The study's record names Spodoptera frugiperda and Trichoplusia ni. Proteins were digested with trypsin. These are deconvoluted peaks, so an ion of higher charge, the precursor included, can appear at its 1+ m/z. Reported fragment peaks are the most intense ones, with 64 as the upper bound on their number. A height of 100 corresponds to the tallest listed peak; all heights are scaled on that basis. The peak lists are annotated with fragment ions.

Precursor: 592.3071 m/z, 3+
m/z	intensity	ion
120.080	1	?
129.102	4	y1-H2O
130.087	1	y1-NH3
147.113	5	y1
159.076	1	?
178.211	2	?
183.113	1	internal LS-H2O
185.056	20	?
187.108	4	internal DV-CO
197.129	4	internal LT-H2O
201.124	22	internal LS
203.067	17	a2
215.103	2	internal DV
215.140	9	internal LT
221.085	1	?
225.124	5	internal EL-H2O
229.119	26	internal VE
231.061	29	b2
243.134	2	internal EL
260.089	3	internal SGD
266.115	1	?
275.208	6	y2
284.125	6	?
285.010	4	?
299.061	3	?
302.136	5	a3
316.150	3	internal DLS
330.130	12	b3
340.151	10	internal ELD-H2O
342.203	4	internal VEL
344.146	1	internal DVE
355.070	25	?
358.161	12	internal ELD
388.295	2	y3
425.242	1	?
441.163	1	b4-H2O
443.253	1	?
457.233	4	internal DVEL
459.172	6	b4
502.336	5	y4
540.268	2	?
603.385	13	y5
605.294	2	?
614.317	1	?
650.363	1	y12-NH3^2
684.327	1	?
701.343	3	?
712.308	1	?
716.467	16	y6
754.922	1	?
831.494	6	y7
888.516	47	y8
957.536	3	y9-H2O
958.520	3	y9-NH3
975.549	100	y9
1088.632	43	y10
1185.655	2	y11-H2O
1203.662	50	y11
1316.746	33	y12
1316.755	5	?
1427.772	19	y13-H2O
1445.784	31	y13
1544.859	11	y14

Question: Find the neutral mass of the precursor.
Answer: 1773.899 Da; that is (m/z − 1.00728) times 3.

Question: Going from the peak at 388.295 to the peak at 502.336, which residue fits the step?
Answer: The spacing of 114.041 matches asparagine (N), whose residue mass is 114.043.

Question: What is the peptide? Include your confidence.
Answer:
1. DDVELDLSGDLTNLKK | very high

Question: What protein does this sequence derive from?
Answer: Rho GDP-dissociation inhibitor 3 (LOC113492206, A0A7E5VAQ9, Trichoplusia ni), residues 83 to 98.

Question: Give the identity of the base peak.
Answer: m/z 975.549 corresponds to y9, i.e. the last 9 residues (SGDLTNLKK), charge 1+.